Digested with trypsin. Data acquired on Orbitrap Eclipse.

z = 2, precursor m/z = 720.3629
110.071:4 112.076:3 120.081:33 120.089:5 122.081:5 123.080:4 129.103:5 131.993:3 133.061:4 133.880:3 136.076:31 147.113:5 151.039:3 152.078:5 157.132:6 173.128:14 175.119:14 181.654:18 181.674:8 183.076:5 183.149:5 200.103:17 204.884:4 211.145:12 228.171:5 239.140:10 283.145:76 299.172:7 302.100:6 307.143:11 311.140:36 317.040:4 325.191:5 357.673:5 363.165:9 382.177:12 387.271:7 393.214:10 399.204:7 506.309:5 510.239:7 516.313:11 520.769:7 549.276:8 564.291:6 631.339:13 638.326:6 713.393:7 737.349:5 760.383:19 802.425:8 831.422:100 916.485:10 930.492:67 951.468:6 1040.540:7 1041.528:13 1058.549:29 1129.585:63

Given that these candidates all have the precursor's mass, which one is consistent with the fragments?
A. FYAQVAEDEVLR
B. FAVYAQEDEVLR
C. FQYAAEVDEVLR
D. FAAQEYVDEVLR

The answer is A, FYAQVAEDEVLR. Compare the matched b and y ions: 12 for A, 5 for B, 6 for C and 4 for D.

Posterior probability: 99%
Peaks accounted for: 831.422 y7, 283.145 a2, 930.492 y8, 1129.585 y10, 311.140 b2, 120.081 imm. F, 136.076 imm. Y, 1058.549 y9, 760.383 y6, 200.103 AQ internal, 175.119 y1, 1041.528 y9-17, 631.339 y5, 382.177 b3, 516.313 y4, 363.165 YAQ internal, 299.172 AQV internal, 1040.540 y9-18, 387.271 y3, 510.239 b4, 520.769 y9-18^2